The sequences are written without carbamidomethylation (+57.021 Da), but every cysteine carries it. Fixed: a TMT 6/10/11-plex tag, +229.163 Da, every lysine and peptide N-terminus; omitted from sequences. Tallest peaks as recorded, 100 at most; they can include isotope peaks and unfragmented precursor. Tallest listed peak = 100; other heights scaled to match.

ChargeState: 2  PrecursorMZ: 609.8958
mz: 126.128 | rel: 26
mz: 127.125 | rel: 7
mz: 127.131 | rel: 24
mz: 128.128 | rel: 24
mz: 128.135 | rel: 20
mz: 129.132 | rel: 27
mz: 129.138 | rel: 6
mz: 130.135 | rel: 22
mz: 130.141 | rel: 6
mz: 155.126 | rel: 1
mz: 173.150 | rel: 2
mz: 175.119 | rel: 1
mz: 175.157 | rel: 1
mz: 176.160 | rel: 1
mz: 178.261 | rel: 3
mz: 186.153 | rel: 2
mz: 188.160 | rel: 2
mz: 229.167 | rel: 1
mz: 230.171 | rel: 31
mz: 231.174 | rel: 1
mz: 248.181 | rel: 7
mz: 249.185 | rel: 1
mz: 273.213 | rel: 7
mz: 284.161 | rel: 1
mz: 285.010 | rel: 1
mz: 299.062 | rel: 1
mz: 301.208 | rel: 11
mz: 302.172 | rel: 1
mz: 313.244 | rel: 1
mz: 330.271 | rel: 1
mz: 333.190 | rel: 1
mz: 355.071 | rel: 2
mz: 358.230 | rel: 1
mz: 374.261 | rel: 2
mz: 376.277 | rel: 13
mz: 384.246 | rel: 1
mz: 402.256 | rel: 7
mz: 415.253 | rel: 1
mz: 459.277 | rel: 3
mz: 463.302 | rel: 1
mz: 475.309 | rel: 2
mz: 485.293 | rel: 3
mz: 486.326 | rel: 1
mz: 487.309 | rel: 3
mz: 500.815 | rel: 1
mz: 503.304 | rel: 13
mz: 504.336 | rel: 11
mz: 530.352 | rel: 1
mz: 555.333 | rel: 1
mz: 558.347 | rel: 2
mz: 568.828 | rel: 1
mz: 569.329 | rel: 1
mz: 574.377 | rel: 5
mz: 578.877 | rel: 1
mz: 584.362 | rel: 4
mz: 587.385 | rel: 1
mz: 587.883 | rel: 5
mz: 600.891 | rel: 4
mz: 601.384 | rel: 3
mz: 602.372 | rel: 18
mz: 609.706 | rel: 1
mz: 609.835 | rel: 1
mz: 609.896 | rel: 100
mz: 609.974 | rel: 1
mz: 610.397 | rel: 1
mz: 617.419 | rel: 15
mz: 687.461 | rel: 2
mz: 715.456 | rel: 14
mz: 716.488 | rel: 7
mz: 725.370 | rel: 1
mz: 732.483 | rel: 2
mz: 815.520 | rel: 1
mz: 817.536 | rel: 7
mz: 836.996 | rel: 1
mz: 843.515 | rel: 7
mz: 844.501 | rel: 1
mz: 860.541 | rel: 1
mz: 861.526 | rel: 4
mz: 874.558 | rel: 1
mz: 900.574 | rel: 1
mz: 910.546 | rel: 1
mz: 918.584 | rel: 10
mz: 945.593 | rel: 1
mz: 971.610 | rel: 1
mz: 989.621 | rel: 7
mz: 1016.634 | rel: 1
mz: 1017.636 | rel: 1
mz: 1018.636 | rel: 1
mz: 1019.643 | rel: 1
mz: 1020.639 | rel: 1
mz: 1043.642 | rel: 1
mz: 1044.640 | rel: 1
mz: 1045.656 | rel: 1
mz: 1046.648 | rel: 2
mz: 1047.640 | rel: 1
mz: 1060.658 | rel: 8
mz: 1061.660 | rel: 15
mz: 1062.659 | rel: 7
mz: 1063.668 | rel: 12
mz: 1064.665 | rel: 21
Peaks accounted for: y1 +K at 376.277 | y2 +Q at 504.336 | y3 +L at 617.419 | y4 +V at 716.488 | y5 +T at 817.536 | y6 +T at 918.584 | b1 +A at 301.208 | b2 +T at 402.256 | b3 +T at 503.304 | b4 +V at 602.372 | b5 +L at 715.456 | b6 +Q at 843.515 | y2-H2O at 486.326 | y2-NH3 at 487.309 | y6-H2O at 900.574 | b2-H2O at 384.246 | b3-H2O at 485.293 | b4-H2O at 584.362 | a1 at 273.213 | a2 at 374.261 | a3 at 475.309 | a4 at 574.377 | a5 at 687.461 | a6 at 815.520 | precursor-H2O 2+ at 600.891 | precursor-NH3 2+ at 601.384 | precursor 2+ at 609.896 | TTV-H2O internal at 284.161 | TTV internal at 302.172 | TTVL internal at 415.253 | intact tag at 230.171 | tag reporter at 126.128 | tag reporter at 127.125 | tag reporter at 127.131 | tag reporter at 128.128 | tag reporter at 128.135 | tag reporter at 129.132 | tag reporter at 129.138 | tag reporter at 130.135 | tag reporter at 130.141 | intact tag M+1 at 231.174 | precursor 2+ M+1 at 610.397
Best hit: ATTVLQK - almost certain
Mods: only the fixed ones
Monoisotopic mass: 1217.7749 Da
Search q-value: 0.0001
Neutral mass: 1217.777 Da
Order not fixed by the main ion series: none

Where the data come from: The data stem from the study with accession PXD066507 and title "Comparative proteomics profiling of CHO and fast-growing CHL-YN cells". This one is from Cricetulus griseus. Recorded for this sample: tmt channels: CHO-K1-IgG cells, CHL-YN-IgG cells, lung tissue (triplicates); fraction: 24. Digest: trypsin. Peptides were fragmented with HCD and the spectra were recorded on Orbitrap Fusion Lumos.